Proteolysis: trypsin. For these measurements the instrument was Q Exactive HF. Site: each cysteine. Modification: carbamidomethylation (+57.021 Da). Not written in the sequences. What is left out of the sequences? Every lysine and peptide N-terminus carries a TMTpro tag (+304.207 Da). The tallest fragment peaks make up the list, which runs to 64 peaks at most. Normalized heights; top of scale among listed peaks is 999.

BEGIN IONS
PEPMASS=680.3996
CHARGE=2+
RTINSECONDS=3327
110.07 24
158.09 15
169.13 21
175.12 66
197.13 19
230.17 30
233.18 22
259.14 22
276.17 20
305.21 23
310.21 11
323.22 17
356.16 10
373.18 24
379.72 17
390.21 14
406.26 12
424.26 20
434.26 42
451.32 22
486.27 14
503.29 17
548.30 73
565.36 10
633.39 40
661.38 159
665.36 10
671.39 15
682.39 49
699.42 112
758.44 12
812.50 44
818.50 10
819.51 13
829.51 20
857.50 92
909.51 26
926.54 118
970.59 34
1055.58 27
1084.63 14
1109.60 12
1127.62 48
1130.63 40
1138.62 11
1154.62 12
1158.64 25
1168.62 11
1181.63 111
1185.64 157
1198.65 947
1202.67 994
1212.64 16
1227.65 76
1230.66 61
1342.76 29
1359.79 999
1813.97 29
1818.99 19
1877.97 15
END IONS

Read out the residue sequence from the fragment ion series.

Precursor (2+) at m/z 680.3996: neutral mass 1358.785 Da.

From the C-terminus, the y series, with water plus one proton (19.018) as its origin:
y1 175.12: +156.10 = R
y2 276.17: +101.05 = T
y3 390.21: +114.04 = N
y4 503.29: +113.08 = L/I
y6 699.42: +196.13 = maybe P + V; order not shown
y7 812.50: +113.08 = L/I
y8 926.54: +114.04 = N
Subtract the last y ion from the whole peptide (MH+): 433.25 = E with the terminal +304.21

Take a proton (1.007) as the start and read the b series from the N-terminus:
b1 434.26: +433.25 = E with the terminal +304.21
b2 548.30: +114.04 = N
b3 661.38: +113.08 = L/I
b4 758.44: +97.06 = P
b5 857.50: +99.06 = V
b6 970.59: +113.09 = L/I
b7 1084.63: +114.04 = N
Last b ion to whole peptide (MH+, less water): 257.15 = maybe R + T; order not shown

Match = ENLPVLNTR, mass (calc.) = 1358.784 Da. The ladders do not distinguish L from I.

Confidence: very strong, 99%
Interpreted peaks:
mz,ion
175.12,y1+
276.17,y2+
390.21,y3+
503.29,y4+
699.42,y6+
812.50,y7+
926.54,y8+
434.26,b1+
548.30,b2+
661.38,b3+
758.44,b4+
857.50,b5+
970.59,b6+
1084.63,b7+
158.09,y1-NH3+
259.14,y2-NH3+
373.18,y3-NH3+
486.27,y4-NH3+
682.39,y6-NH3+
909.51,y8-NH3+
406.26,a1+
633.39,a3+
829.51,a5+
671.39,prec-H2O++
1359.79,prec+
310.21,internal LPV
424.26,internal NLPV
305.21,intact tag